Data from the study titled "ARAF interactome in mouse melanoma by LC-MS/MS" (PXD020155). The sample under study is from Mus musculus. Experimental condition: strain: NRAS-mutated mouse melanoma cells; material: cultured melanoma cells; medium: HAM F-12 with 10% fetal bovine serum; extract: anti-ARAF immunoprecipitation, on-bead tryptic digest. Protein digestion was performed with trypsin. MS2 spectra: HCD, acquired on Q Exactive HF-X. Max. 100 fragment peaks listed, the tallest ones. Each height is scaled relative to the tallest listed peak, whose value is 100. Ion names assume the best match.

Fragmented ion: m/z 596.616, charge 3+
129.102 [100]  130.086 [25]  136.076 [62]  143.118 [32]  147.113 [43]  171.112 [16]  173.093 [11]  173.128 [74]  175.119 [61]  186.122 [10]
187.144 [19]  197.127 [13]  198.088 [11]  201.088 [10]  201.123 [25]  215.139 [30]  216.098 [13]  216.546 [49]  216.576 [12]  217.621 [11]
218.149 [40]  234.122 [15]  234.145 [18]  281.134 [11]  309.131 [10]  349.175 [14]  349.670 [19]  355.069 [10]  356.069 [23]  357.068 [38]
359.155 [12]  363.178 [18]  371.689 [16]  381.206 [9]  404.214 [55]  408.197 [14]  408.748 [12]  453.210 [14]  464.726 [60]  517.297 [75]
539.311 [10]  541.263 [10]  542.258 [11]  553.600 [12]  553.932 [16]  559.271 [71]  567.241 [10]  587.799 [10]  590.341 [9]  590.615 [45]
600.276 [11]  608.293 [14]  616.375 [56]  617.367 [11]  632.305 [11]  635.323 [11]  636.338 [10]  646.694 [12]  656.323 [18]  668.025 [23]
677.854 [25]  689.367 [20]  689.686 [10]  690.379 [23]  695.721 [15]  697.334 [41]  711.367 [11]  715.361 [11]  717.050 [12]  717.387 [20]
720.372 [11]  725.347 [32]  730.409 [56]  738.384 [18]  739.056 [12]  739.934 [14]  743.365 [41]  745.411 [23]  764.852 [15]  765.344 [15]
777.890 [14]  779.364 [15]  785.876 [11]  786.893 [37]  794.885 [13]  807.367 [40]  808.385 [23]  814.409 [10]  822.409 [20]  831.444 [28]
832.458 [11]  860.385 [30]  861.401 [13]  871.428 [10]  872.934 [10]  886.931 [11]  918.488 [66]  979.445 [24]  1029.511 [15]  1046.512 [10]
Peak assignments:
- 136.076: imm(Y)
- 175.119: y1
- 215.139: a2
- 349.175: y5++
- 453.210: y3
- 464.726: b7++
- 553.600: y12+++
- 553.932: y12+++ M+1
- 590.615: p-H2O+++
- 600.276: y4
- 697.334: y5
- 764.852: y11-NH3++
- 807.367: b12++
- 860.385: y6
Best candidate: ELERERDYPFYDR [0.90]
Formula: C79H114N22O26 | Matched intensity: 19% | Bond coverage: 6 of 12 | Protein: RNA-binding protein 15 (Rbm15, Q0VBL3) | Taxon: Mus musculus | Neutral mass: 1786.826 Da | Order not shown by the fragments: L2-D7, Y11-D12